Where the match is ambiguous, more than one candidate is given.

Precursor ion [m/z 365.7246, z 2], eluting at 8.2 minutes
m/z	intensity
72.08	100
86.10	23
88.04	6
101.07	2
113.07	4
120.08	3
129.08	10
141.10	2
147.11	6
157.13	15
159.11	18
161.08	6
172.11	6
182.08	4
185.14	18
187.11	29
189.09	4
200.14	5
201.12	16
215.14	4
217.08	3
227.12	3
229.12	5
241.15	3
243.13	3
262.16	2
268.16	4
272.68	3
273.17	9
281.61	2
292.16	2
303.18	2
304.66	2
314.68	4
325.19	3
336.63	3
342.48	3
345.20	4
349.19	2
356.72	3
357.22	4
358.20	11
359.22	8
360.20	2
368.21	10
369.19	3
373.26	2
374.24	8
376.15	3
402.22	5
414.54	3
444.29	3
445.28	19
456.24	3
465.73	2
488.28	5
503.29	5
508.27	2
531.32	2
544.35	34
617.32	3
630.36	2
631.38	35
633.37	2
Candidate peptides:
1) VSVAGGIK (very strong, 98%)
PTMs: none
Chemical formula: C32H59N9O10
Bonds covered: 5 of 7
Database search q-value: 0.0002
Annotated peaks:
72.08	100	V immonium
86.10	23	L/I immonium
88.04	6	?
101.07	2	?
113.07	4	?
120.08	3	?
129.08	10	?
141.10	2	?
147.11	6	y1
157.13	15	?
159.11	18	a2
161.08	6	?
172.11	6	?
182.08	4	?
185.14	18	?
187.11	29	b2
189.09	4	?
200.14	5	?
201.12	16	?
215.14	4	?
217.08	3	?
227.12	3	?
229.12	5	?
241.15	3	?
243.13	3	?
262.16	2	?
268.16	4	b3-H2O
272.68	3	y6 2+
273.17	9	?
281.61	2	?
292.16	2	?
303.18	2	?
304.66	2	?
314.68	4	?
325.19	3	?
336.63	3	?
342.48	3	?
345.20	4	?
349.19	2	?
356.72	3	prec-H2O 2+
357.22	4	b4
358.20	11	?
359.22	8	?
360.20	2	?
368.21	10	?
369.19	3	?
373.26	2	?
374.24	8	y4
376.15	3	?
402.22	5	?
414.54	3	?
444.29	3	?
445.28	19	y5
456.24	3	?
465.73	2	?
488.28	5	?
503.29	5	?
508.27	2	?
531.32	2	?
544.35	34	y6
617.32	3	?
630.36	2	?
631.38	35	y7
633.37	2	?

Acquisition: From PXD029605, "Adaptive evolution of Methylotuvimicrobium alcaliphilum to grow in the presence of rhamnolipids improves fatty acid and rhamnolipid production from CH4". Sample organism: Methylotuvimicrobium alcaliphilum 20Z. The study asks how a Methylotuvimicrobium alcaliphilum strain adapted by laboratory evolution to tolerate rhamnolipids differs from its parent when grown on methane without rhamnolipids. The wild-type and adapted (DASS) strains were grown in triplicate in Pi medium under methane–air, and cells were harvested at 24 and 48 h for whole-proteome analysis. Proteomic results were combined with metabolite and fatty acid measurements. Sample details: material: cells; medium: Pi medium with methane. Cleavage enzyme: trypsin. Mass spectrometer: 6550 iFunnel Q-TOF LC/MS.